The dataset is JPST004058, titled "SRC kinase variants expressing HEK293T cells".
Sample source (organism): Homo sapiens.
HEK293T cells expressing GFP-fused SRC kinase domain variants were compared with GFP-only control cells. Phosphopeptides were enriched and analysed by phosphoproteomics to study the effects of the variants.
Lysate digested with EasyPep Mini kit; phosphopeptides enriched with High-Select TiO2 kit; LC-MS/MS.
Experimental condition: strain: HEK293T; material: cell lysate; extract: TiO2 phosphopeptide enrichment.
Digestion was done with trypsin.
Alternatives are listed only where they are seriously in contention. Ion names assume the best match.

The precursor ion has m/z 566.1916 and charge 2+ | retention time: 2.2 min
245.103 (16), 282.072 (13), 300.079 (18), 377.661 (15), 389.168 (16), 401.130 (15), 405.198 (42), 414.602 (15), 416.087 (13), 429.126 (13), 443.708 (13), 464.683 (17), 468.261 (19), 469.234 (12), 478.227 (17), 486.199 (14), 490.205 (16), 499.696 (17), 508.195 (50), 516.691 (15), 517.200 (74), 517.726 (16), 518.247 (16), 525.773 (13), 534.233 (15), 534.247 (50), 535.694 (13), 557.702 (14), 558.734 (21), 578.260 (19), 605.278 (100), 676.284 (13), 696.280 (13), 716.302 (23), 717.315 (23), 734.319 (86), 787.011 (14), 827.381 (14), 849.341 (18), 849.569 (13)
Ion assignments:
- y3 +EEK, 405.198
- y5 +AE, 605.278
- y6 +E, 734.319
- y7 +D, 849.341
- b3-H3PO4, 300.079
- b4-H3PO4, 429.126
- p-H3PO4++, 517.200
Leading candidate: S[+79.9663]DDEAEEEK (high)
PTMs: phosphorylation on S1
Error: +3.0 ppm
Intensity explained: 38%
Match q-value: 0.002
Specificity: one end was not made by the enzyme